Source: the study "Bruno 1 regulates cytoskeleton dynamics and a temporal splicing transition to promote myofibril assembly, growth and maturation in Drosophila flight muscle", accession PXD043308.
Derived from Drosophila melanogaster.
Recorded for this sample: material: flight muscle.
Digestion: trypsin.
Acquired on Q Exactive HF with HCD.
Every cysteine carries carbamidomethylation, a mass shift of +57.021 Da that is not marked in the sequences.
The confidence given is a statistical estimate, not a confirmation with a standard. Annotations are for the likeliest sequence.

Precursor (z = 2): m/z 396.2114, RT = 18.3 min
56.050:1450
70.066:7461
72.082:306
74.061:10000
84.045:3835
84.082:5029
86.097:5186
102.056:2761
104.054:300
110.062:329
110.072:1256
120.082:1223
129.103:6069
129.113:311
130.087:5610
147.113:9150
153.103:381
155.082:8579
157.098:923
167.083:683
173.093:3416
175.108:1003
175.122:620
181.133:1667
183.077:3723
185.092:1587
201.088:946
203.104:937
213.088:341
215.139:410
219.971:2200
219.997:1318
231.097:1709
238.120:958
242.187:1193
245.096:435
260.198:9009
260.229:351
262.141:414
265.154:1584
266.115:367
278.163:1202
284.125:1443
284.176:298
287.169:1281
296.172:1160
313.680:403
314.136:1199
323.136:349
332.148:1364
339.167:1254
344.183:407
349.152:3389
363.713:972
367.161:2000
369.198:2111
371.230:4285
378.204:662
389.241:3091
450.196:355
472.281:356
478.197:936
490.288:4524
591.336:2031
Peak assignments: 147.11 = y1+ +K, 260.20 = y2+ +L, 389.24 = y3+ +E, 490.29 = y4+ +T, 591.34 = y5+ +T, 296.17 = y5++, 201.09 = b2+ +EA, 129.10 = y1-H2O+, 130.09 = y1-NH3+, 242.19 = y2-H2O+, 371.23 = y3-H2O+, 472.28 = y4-H2O+, 287.17 = y5-H2O++, 183.08 = b2-H2O+, 284.13 = b3-H2O+, 102.06 = a1+, 173.09 = a2+, 175.11 = internal-TT-CO, 185.09 = internal-TT-H2O, 203.10 = internal-TT, 213.09 = internal-TE-H2O, 231.10 = internal-TE, 314.14 = internal-TTE-H2O, 332.15 = internal-TTE, 344.18 = internal-TEL, 74.06 = immonium T, 84.05 = immonium E-H2O, 84.08 = immonium K-NH3, 86.10 = immonium L/I
Best hit: EATTELK - 99%
Formula: C33H58N8O14; Theoretical neutral mass: 790.4072 Da; Bond coverage: 5 of 6; Order taken from the database: E1-A2